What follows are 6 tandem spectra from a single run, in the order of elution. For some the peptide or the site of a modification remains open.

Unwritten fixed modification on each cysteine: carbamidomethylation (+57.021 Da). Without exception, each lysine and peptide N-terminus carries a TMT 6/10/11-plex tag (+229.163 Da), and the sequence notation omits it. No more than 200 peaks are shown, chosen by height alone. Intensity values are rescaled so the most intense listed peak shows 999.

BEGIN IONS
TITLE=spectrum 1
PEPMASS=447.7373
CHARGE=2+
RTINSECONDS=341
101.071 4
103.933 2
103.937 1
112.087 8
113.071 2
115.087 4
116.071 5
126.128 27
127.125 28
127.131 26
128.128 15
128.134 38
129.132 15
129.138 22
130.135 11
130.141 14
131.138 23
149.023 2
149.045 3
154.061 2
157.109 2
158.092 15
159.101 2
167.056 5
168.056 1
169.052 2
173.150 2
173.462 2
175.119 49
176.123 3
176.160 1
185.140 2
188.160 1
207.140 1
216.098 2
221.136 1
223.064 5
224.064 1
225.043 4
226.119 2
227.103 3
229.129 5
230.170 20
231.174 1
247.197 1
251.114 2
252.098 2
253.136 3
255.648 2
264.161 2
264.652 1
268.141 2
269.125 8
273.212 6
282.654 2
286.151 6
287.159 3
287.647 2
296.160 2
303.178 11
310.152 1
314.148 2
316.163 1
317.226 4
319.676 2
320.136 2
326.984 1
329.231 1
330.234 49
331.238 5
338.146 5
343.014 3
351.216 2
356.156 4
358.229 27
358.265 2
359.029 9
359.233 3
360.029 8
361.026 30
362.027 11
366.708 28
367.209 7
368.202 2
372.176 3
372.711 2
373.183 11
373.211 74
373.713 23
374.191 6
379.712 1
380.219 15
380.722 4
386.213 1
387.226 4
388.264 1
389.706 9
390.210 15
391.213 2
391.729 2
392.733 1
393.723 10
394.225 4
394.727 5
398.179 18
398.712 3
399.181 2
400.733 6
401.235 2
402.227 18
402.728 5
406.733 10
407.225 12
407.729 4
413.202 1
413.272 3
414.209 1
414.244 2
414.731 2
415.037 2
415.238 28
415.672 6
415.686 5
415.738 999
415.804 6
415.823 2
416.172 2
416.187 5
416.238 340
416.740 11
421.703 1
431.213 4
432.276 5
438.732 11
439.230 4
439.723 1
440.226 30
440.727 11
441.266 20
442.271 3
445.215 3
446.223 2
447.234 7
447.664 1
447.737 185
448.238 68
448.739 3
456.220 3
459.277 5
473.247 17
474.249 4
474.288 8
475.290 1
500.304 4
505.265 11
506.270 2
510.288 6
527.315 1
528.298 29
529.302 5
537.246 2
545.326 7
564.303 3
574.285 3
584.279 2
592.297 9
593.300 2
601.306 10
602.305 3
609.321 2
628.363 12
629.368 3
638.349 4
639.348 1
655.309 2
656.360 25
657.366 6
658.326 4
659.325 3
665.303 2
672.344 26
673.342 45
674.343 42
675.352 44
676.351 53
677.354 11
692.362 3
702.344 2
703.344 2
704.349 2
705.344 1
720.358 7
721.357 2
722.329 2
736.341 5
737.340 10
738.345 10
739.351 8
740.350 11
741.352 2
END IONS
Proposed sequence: AGM(+15.99)SGAR
Conf.: weak, 60%
Alternatives: none of these (weak, 40%)
Annotated peaks: 112.09 immonium R-NH3, 126.13 reporter ion, 127.13 reporter ion, 127.13 reporter ion, 128.13 reporter ion, 128.13 reporter ion, 129.13 reporter ion, 129.14 reporter ion, 130.14 reporter ion, 130.14 reporter ion, 131.14 reporter ion, 157.11 y1-H2O, 158.09 y1-NH3, 175.12 y1, 176.12 y1 M+1, 229.13 y2-NH3, 230.17 intact tag, 231.17 intact tag M+1, 269.13 y5²⁺, 273.21 a1, 286.15 y3-NH3, 303.18 y3, 330.23 a2, 331.24 a2 M+1, 358.23 b2, 359.23 b2 M+1, 373.18 y4-NH3, 374.19 y4-NH3 M+1, 390.21 y4, 391.21 y4 M+1, 415.74 precursor-CH4SO²⁺, 438.73 precursor-H2O²⁺, 439.23 precursor-H2O²⁺ M+1, 441.27 b3-CH4SO, 442.27 b3-CH4SO M+1, 447.74 precursor²⁺, 448.24 precursor²⁺ M+1, 448.74 precursor²⁺ M+2, 473.25 y5-CH4SO, 474.25 y5-CH4SO M+1, 505.27 b3, 506.27 b3 M+1, 528.30 b4-CH4SO, 529.30 b4-CH4SO M+1, 537.25 y5, 564.30 a4, 574.29 b4-H2O, 592.30 b4, 593.30 b4 M+1, 656.36 b6-CH4SO, 657.37 b6-CH4SO M+1, 692.36 a6, 702.34 b6-H2O, 720.36 b6, 721.36 b6 M+1

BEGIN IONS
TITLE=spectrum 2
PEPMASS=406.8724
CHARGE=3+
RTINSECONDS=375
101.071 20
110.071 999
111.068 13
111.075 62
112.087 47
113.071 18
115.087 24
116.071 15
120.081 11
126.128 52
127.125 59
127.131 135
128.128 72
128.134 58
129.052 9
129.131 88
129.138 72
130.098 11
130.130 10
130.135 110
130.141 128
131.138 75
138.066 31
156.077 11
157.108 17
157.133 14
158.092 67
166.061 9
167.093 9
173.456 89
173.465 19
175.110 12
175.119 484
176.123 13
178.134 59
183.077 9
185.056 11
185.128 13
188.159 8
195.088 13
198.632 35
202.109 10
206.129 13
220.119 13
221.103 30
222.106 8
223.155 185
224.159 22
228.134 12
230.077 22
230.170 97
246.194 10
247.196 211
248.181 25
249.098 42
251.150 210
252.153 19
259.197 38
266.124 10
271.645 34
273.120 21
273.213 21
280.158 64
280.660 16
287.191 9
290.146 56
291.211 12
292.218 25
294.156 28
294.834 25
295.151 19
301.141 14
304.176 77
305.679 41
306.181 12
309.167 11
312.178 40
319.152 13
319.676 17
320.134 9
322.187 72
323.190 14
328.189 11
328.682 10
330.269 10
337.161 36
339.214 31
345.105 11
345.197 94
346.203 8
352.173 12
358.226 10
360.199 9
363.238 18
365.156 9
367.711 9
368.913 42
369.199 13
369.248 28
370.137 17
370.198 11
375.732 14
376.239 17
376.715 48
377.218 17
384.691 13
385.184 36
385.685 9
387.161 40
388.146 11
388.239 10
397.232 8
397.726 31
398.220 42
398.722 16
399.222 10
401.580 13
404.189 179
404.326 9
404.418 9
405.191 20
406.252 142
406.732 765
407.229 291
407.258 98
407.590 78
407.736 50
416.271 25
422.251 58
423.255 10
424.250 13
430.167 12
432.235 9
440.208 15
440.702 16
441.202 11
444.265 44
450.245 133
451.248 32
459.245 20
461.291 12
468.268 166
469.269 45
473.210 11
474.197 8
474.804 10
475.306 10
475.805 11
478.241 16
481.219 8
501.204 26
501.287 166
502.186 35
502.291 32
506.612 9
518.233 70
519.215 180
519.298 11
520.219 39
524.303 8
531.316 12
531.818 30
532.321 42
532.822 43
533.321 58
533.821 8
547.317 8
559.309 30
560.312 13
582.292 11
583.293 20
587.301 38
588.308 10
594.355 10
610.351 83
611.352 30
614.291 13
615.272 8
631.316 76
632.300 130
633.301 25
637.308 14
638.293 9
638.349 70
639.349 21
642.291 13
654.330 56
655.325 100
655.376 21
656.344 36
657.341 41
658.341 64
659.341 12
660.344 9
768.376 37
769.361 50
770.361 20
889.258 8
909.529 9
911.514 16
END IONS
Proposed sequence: unknown

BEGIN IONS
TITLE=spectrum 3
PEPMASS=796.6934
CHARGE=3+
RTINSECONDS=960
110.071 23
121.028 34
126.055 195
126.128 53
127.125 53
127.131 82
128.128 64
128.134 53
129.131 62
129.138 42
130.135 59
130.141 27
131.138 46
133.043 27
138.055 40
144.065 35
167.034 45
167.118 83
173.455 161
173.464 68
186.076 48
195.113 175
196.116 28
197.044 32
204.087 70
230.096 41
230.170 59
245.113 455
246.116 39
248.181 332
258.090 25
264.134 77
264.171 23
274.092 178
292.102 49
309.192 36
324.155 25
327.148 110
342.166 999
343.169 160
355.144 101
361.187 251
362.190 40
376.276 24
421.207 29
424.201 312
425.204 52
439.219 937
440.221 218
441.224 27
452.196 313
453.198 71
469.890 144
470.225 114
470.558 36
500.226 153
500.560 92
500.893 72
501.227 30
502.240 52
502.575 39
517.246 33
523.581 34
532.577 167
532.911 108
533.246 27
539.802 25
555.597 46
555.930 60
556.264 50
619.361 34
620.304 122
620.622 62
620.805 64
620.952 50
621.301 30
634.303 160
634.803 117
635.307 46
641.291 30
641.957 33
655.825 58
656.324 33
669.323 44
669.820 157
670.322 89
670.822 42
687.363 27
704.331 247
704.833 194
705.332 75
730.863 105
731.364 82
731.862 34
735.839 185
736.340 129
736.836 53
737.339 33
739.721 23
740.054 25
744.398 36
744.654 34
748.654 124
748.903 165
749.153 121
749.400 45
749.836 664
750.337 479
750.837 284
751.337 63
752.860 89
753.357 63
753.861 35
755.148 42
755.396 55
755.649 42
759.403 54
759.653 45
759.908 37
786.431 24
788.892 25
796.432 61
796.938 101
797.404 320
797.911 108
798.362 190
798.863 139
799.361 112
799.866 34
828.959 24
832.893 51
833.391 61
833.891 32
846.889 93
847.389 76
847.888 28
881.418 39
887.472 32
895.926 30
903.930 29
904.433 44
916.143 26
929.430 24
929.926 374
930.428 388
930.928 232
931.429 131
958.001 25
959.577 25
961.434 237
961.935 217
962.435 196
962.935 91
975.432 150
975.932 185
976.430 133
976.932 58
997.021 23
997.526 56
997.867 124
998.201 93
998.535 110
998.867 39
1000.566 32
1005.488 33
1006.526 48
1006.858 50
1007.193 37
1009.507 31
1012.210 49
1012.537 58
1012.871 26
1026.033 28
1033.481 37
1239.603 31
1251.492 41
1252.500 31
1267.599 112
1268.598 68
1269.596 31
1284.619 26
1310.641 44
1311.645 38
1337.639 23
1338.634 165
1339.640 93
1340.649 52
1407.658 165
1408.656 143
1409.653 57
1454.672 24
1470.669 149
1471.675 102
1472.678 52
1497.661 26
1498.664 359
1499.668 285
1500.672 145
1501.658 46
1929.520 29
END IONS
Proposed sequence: no reliable match

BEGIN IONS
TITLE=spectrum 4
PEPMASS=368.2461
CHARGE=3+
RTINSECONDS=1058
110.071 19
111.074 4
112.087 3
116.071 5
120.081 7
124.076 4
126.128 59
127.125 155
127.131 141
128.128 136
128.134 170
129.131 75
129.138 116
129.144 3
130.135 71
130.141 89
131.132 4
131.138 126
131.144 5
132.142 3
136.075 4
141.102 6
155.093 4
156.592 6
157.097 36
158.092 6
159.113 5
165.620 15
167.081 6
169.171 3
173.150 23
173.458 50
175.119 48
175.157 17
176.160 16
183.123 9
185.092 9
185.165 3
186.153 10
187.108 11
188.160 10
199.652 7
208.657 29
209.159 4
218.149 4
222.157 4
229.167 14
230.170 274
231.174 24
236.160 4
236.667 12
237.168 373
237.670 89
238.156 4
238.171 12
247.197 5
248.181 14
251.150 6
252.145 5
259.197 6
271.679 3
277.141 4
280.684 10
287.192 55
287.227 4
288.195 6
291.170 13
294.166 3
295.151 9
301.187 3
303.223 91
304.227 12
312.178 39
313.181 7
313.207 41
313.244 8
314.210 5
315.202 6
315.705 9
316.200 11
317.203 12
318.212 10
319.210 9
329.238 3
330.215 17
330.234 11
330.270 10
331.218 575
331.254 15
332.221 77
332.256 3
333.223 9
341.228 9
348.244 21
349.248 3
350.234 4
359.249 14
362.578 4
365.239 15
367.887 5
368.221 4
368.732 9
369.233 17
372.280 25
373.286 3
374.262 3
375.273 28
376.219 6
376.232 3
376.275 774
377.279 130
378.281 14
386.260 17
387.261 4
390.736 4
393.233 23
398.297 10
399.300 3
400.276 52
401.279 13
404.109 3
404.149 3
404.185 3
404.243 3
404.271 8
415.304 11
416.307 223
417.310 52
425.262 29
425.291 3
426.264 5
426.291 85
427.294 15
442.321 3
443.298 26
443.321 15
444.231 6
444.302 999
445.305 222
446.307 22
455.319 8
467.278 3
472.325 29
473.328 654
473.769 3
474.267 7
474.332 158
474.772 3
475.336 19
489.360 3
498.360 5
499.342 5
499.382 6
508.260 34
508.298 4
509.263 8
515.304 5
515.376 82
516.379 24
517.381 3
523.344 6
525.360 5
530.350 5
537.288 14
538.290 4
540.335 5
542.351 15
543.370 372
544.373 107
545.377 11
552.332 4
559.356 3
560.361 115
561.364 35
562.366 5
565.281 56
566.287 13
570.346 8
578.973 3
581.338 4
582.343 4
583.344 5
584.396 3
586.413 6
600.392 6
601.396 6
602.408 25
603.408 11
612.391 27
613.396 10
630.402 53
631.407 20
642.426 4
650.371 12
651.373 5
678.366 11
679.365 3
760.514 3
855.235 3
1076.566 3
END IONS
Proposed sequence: not identified

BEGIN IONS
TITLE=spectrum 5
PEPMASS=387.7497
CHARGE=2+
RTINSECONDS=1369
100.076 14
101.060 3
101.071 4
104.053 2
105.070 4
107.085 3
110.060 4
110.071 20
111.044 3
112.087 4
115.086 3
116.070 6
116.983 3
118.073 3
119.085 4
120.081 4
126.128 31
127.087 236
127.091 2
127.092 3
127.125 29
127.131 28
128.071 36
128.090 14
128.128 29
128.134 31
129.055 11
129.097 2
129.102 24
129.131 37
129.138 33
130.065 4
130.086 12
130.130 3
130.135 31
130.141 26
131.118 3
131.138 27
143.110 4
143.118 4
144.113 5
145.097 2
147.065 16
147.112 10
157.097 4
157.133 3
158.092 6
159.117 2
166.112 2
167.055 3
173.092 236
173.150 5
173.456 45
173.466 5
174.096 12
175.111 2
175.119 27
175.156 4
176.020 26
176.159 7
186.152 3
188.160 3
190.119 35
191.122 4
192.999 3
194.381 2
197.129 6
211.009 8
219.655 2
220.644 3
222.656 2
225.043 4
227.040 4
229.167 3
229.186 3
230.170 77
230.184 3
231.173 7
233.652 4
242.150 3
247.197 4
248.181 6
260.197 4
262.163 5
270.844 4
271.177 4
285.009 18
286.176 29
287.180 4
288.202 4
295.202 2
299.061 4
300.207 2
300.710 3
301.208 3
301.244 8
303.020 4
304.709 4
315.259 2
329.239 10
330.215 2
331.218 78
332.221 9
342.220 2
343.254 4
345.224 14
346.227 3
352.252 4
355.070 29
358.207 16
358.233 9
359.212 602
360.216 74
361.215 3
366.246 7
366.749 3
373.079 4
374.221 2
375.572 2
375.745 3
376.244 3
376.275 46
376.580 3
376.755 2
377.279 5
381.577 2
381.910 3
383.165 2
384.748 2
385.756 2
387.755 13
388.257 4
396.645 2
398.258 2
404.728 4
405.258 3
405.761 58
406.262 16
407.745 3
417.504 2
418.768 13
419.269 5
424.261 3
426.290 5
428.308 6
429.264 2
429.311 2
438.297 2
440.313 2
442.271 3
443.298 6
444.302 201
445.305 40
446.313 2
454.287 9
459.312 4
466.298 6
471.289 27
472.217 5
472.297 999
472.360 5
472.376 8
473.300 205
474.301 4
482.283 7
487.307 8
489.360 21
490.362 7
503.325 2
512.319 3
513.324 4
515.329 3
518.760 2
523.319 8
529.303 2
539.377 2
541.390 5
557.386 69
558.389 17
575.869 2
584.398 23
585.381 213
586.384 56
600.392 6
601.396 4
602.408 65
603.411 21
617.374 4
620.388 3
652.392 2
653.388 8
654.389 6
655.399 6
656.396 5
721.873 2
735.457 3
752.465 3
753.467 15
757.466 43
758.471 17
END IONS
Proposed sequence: not identified

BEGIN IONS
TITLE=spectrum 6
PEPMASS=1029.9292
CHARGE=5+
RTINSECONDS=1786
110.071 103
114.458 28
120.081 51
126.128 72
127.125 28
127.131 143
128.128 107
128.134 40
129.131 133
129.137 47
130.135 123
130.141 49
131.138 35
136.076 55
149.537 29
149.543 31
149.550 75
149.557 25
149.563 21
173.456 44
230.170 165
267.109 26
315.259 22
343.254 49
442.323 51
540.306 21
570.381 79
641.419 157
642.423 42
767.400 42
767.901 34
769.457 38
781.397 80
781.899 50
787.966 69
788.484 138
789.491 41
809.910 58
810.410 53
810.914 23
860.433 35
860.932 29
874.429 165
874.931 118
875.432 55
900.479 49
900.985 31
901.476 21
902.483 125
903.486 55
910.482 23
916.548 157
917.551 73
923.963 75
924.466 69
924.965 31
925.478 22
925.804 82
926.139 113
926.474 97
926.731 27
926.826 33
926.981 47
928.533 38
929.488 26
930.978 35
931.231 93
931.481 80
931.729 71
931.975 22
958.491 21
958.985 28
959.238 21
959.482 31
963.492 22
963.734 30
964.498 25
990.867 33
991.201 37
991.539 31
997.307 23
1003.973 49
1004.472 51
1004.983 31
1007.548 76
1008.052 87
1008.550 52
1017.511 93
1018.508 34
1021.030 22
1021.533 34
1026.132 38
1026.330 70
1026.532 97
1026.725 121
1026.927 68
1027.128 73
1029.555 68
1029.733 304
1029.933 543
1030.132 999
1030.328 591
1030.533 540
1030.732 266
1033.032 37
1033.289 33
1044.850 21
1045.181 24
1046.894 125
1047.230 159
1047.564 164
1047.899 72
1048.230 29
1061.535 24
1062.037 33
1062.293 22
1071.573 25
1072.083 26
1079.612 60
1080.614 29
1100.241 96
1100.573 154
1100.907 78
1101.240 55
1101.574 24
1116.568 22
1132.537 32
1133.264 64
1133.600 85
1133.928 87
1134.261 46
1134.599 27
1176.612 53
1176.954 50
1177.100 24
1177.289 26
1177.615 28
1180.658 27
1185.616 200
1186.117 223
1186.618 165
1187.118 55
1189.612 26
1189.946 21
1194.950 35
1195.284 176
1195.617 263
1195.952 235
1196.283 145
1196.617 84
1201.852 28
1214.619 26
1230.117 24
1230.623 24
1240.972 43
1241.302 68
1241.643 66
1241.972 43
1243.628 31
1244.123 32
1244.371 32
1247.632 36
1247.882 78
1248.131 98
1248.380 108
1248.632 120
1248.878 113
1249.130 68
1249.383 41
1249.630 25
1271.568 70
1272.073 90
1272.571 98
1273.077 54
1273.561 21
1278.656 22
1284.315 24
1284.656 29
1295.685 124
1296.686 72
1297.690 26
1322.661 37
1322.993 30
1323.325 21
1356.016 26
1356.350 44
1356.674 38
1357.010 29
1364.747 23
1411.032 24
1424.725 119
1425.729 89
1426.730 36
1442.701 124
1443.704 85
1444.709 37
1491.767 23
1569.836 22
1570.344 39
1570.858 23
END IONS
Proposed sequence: unknown

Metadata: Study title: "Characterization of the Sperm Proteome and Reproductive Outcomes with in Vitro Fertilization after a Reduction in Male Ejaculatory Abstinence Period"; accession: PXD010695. Biological source: Homo sapiens. The sample: material: sperm from semen; clinical group: normal. Proteins were proteolysed with trypsin. Spectra were recorded on Orbitrap Fusion using HCD fragmentation.